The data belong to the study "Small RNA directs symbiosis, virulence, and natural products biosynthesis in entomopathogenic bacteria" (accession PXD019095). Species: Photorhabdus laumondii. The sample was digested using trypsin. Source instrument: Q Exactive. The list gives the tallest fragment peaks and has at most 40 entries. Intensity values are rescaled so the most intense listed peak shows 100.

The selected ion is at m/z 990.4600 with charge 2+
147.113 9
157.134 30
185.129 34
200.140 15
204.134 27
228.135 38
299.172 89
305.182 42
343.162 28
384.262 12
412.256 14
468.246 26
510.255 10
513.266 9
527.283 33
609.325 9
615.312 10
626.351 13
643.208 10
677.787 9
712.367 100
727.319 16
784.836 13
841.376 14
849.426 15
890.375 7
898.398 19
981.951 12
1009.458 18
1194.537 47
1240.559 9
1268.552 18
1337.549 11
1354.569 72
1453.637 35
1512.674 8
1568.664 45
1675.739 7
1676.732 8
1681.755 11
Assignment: ALNLDVC(cam)GQC(cam)HPFYTGK
Probability: 99%
Modified residues: carbamidomethylation on C7 and carbamidomethylation on C10
Monoisotopic mass: 1978.9030 Da
Mass error: +1.3 ppm
Share of listed intensity explained: 97%
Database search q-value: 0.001
Observed mass: 1978.905 Da
Order not fixed by the main ion series: A1-L2, G8-Q9
Fragment matches:
147.113 9 y1
157.134 30 a2
185.129 34 b2
200.140 15 internal-LN-CO
204.134 27 y2
228.135 38 internal-LN
299.172 89 b3
305.182 42 y3
343.162 28 internal-NLD
384.262 12 a4
412.256 14 b4
468.246 26 y4
510.255 10 b5-NH3
513.266 9 unassigned
527.283 33 b5
609.325 9 b6-NH3
615.312 10 y5
626.351 13 b6
643.208 10 unassigned
677.787 9 y11 2+
712.367 100 y6
727.319 16 y12 2+
784.836 13 y13 2+
841.376 14 y14 2+
849.426 15 y7
890.375 7 unassigned
898.398 19 y15 2+
981.951 12 prec-NH3 2+
1009.458 18 y8
1194.537 47 y10
1240.559 9 a11
1268.552 18 b11
1337.549 11 y11-NH3
1354.569 72 y11
1453.637 35 y12
1512.674 8 b13
1568.664 45 y13
1675.739 7 b14
1676.732 8 b14 isotope
1681.755 11 y14